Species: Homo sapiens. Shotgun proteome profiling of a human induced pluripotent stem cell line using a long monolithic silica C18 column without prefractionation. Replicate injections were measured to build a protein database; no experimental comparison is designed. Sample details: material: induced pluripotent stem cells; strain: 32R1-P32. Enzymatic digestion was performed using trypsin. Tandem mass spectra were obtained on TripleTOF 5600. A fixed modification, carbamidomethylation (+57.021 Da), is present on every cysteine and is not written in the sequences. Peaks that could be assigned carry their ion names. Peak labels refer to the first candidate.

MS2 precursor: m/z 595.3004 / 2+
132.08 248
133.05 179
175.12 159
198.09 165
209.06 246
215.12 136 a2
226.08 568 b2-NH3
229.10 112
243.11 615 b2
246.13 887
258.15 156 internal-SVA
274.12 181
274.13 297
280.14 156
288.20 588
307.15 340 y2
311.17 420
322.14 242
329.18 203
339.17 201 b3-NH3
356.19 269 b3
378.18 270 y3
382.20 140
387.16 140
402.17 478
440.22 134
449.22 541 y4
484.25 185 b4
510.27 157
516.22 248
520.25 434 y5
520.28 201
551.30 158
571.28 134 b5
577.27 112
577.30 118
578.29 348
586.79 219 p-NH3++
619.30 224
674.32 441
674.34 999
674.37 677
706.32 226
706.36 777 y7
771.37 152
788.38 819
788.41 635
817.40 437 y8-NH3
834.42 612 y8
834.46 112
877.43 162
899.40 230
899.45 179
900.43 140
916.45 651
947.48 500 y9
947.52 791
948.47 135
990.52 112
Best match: NQLQSVAAACK (99%)
Formula: C48H84N16O17S
Precursor mass error: -4.9 ppm
Explained intensity: 33%
Backbone bonds with an ion: 8 of 10
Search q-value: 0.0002
Protein match: E3 ubiquitin-protein ligase UBR4 (UBR4, Q5T4S7)
Taxon: Homo sapiens
Precursor neutral mass: 1188.586 Da